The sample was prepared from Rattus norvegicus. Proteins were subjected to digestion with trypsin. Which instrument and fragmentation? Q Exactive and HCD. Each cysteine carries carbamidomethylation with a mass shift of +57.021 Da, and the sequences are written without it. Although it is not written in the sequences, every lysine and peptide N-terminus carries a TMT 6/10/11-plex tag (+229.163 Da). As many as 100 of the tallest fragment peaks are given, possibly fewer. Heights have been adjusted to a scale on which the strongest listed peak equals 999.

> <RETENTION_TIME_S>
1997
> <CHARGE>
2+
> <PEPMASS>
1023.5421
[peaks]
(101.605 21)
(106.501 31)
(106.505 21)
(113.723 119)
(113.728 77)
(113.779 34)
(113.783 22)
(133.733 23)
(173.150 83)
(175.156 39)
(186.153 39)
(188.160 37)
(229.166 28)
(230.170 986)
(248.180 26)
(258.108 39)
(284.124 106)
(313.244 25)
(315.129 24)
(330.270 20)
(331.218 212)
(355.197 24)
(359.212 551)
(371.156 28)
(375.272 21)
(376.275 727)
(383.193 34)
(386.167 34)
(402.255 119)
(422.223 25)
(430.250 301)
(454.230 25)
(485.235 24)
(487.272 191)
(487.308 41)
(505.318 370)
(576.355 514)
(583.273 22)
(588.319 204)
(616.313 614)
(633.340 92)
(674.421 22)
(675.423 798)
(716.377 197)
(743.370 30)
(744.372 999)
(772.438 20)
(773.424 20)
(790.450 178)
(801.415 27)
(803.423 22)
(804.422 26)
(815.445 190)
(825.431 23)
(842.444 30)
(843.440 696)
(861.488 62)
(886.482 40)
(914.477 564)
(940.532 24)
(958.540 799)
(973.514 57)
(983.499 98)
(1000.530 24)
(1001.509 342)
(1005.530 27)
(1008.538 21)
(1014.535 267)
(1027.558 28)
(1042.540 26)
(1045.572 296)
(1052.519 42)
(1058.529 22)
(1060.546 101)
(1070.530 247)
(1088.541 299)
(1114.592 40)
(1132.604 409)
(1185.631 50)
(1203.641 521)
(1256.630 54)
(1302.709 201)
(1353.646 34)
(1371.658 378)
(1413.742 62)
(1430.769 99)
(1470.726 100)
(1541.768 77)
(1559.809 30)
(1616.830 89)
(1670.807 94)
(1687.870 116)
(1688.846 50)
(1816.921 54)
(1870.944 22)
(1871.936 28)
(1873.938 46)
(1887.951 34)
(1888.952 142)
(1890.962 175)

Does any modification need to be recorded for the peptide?
No.

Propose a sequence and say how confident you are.
EAGEQVASSPADVAEK (prob. 99%)

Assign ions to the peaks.
tag ion 230.170, internal EQ 258.108, internal PAD 284.124, internal GEQ 315.129, a1 331.218, b1 359.212, internal SPAD 371.156, y1 376.275, internal PADV 383.193, internal AGEQ 386.167, a2 402.255, b2 430.250, internal PADVA 454.230, b3 487.272, y2-18 487.308, y2 505.318, y3 576.355, internal PADVAE 583.273, a4 588.319, b4 616.313, y4 675.423, a5 716.377, b5 744.372, y5-18 772.438, y5-17 773.424, y5 790.450, a6 815.445, b6-18 825.431, b6 843.440, y6 861.488, a7 886.482, b7 914.477, y7-18 940.532, y7 958.540, a8 973.514, b8-18 983.499, b8 1001.509, parent-18^2+ 1014.535, y8-18 1027.558, y8 1045.572, a9 1060.546, b9-18 1070.530, b9 1088.541, y9-18 1114.592, y9 1132.604, y10-18 1185.631, y10 1203.641, b11 1256.630, y11 1302.709, b12-18 1353.646, b12 1371.658, y12-17 1413.742, y12 1430.769, b13 1470.726, b14 1541.768, y13 1559.809, y14 1616.830, b15 1670.807, y15 1687.870